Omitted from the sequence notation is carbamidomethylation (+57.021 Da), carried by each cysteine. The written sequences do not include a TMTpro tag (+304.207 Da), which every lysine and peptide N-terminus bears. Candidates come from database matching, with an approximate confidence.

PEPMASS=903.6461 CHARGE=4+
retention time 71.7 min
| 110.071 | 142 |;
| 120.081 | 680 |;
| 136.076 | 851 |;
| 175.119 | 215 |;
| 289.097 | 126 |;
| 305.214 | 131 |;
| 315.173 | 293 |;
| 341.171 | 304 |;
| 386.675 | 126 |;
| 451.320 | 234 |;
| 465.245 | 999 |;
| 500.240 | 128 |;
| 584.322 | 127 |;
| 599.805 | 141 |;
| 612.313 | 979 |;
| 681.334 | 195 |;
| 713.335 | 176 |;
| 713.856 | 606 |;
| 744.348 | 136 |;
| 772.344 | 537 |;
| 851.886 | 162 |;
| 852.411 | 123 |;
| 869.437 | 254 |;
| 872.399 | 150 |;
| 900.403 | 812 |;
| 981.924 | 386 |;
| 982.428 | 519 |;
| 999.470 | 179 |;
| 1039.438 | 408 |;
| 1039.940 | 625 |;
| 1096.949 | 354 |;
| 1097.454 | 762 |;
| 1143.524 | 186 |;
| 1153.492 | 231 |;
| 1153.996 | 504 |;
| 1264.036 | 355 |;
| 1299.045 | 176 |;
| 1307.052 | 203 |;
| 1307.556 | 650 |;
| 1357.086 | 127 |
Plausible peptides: {"CFCQVSGYLDDCTCDVETIDRFNNYR": "99%"}
Mods: only the fixed ones | Chemical formula: C145[13C]7H228N40[15N]2O52S4 | Precursor mass error: +0.2 ppm | Matched intensity: 79% | Backbone bonds with an ion: 15 of 25 | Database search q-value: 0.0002 | Neutral mass: 3610.555 Da
Peak labels: 175.12 (y1) | 713.34 (y5) | 869.44 (y6) | 599.81 (y9++) | 713.86 (y11++) | 981.92 (y15++) | 1039.44 (y16++) | 1096.95 (y17++) | 1153.49 (y18++) | 1307.05 (y21++) | 465.25 (b1) | 612.31 (b2) | 772.34 (b3) | 900.40 (b4) | 999.47 (b5) | 1143.52 (b7) | 852.41 (y6-NH3) | 584.32 (a2) | 744.35 (a3) | 289.10 (internal-CQ) | 120.08 (imm. F) | 136.08 (imm. Y) | 305.21 (whole tag) | 982.43 (y15++ 13C) | 1039.94 (y16++ 13C) | 1097.45 (y17++ 13C) | 1154.00 (y18++ 13C)

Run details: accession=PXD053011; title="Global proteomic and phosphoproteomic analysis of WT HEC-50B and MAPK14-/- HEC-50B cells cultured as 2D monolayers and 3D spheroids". The sample is from Homo sapiens. The peptides come from proteins digested with trypsin. The instrument was Orbitrap Exploris 480, and the fragmentation method was HCD.